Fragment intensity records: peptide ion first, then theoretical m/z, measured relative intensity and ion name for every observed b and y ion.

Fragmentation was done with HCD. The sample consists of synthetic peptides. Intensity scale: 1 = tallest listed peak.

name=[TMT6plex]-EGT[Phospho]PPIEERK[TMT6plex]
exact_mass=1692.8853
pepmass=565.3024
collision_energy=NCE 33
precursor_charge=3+
Peak m/z | int | Ion
--- | --- | ---
266.692 | 0.02 | y2++
331.213 | 0.08 | y3++
359.213 | 0.01 | b1
376.276 | 0.02 | y1
500.803 | 0.02 | y6++
549.329 | 1.00 | y7++
597.248 | 0.03 | b3
END

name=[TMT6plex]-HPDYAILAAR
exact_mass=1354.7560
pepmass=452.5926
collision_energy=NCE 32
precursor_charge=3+
Peak m/z | int | Ion
--- | --- | ---
175.119 | 0.29 | y1
184.118 | 0.05 | b1++
215.642 | 0.03 | y4++
232.645 | 0.01 | b2++
246.156 | 0.07 | y2
272.184 | 0.01 | y5++
290.158 | 1.00 | b3++
317.193 | 0.39 | y3
367.229 | 0.86 | b1
371.690 | 0.50 | b4++
407.208 | 0.37 | b5++
430.277 | 0.95 | y4
463.750 | 0.03 | b6++
495.274 | 0.03 | y9++
543.361 | 0.61 | y5
579.309 | 0.41 | b3
614.398 | 0.41 | y6
742.372 | 0.17 | b4
777.462 | 0.28 | y7
813.409 | 0.37 | b5
892.489 | 0.16 | y8
926.493 | 0.04 | b6
989.541 | 0.01 | y9
END

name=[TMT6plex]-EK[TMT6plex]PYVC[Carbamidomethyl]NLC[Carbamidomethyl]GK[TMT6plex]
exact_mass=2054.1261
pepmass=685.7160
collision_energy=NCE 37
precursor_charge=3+
Peak m/z | int | Ion
--- | --- | ---
297.168 | 0.08 | y3++
353.710 | 0.02 | y4++
358.739 | 0.32 | b2++
359.213 | 0.24 | b1
376.276 | 0.18 | y1
407.265 | 0.08 | b3++
433.297 | 0.73 | y2
488.797 | 0.73 | b4++
538.331 | 0.43 | b5++
593.328 | 1.00 | y3
618.347 | 0.33 | b6++
670.339 | 0.02 | y9++
675.368 | 0.55 | b7++
706.412 | 0.27 | y4
731.910 | 0.10 | b8++
811.925 | 0.02 | b9++
820.455 | 0.21 | y5
848.968 | 0.05 | y10++
976.587 | 0.09 | b4
980.485 | 0.20 | y6
1075.655 | 0.06 | b5
1079.554 | 0.05 | y7
1242.617 | 0.01 | y8
1339.670 | 0.07 | y9
1349.729 | 0.03 | b7
END